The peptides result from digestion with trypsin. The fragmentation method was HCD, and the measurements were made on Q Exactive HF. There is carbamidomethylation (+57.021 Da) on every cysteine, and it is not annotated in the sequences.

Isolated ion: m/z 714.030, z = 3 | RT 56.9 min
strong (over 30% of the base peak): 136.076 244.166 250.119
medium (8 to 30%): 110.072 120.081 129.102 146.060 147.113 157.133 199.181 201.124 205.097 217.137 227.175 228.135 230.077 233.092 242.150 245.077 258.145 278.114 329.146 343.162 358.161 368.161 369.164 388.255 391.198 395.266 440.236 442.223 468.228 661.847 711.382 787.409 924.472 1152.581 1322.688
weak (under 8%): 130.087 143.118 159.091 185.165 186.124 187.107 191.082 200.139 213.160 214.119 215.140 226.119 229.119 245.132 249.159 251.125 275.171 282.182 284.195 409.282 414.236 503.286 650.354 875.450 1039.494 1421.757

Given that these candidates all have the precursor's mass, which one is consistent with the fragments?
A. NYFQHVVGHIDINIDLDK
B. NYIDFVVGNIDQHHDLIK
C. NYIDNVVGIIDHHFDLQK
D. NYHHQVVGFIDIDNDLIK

Answer: C, NYIDNVVGIIDHHFDLQK. Ion matches (b and y): 2 for A, 4 for B, 16 for C and 3 for D.

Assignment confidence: near certain, 99%
What each peak is:
110.072	Imm-H
120.081	Imm-F
129.102	y1-H2O
130.087	y1-NH3
136.076	Imm-Y
147.113	y1
186.124	internal NV-CO
199.181	internal II-CO
201.124	internal ID-CO
214.119	internal NV
227.175	internal II
229.119	internal ID
230.077	internal DN
242.150	internal LQ
250.119	a2
258.145	y2-NH3
275.171	y2
278.114	b2
284.195	internal GII
329.146	internal DNV
343.162	internal IDN
388.255	y3
391.198	b3
503.286	y4
650.354	y5
661.847	y11²⁺
711.382	y12²⁺
787.409	y6
875.450	y15²⁺
924.472	y7
1039.494	y8
1152.581	y9
1322.688	y11
1421.757	y12